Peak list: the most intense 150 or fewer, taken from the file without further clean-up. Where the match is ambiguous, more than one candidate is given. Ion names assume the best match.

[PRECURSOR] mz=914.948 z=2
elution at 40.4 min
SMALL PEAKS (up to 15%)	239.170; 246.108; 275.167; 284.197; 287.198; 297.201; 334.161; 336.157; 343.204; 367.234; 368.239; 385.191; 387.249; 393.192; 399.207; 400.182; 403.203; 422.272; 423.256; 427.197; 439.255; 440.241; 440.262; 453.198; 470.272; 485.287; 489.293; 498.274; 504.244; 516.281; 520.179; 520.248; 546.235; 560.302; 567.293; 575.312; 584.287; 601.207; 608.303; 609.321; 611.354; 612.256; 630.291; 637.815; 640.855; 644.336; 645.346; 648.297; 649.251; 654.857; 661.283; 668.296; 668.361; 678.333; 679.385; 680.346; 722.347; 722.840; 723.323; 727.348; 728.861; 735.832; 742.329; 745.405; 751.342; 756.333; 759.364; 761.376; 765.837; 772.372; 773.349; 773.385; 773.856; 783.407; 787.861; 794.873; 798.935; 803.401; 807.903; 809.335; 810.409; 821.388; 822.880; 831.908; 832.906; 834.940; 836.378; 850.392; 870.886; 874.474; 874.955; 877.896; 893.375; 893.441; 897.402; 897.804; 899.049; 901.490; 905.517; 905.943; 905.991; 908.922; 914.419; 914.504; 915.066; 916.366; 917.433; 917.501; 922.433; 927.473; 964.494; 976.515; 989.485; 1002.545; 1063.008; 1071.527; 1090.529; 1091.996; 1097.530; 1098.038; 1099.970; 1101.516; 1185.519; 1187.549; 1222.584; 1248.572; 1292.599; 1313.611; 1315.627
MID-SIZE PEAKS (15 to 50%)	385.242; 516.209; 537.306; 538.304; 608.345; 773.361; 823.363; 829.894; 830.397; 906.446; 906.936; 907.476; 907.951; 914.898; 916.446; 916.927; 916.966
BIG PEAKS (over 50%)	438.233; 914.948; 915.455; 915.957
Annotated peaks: {"275.17": "y3 +AGK", "438.23": "y4 +Y", "537.31": "y5 +V", "608.35": "y6 +A", "679.39": "y7 +A", "907.48": "y9 +NN", "1313.61": "y12 +QDY", "722.84": "y13(2+) +M", "773.35": "y14(2+) +T", "829.89": "y15(2+) +L", "284.20": "b3 +VAL", "385.24": "b4 +T", "516.28": "b5 +M", "644.34": "b6 +Q", "759.36": "b7 +D", "922.43": "b8 +Y", "1292.60": "b12", "648.30": "y12-18(2+)", "821.39": "y15-17(2+)", "367.23": "b4-18", "498.27": "b5-18", "742.33": "b7-17", "905.94": "prec-18(2+)", "906.45": "prec-17(2+)", "914.95": "prec(2+)", "368.24": "b4-18 M+1", "538.30": "y5 M+1", "773.86": "y14(2+) M+1", "830.40": "y15(2+) M+1", "915.46": "prec(2+) M+1", "915.96": "prec(2+) M+2"}
First choice: VALTMQDYNNAAVYAGK
Probability correct: 0.99
Modifications: none
Formula: C80H125N21O26S
Calculated mass: 1827.8825 Da
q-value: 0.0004

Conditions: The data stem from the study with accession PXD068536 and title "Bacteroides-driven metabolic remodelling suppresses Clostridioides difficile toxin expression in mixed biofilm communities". Biological source: Phocaeicola dorei CL02T00C15. Proteins were subjected to digestion with trypsin. Spectra were acquired on timsTOF Pro.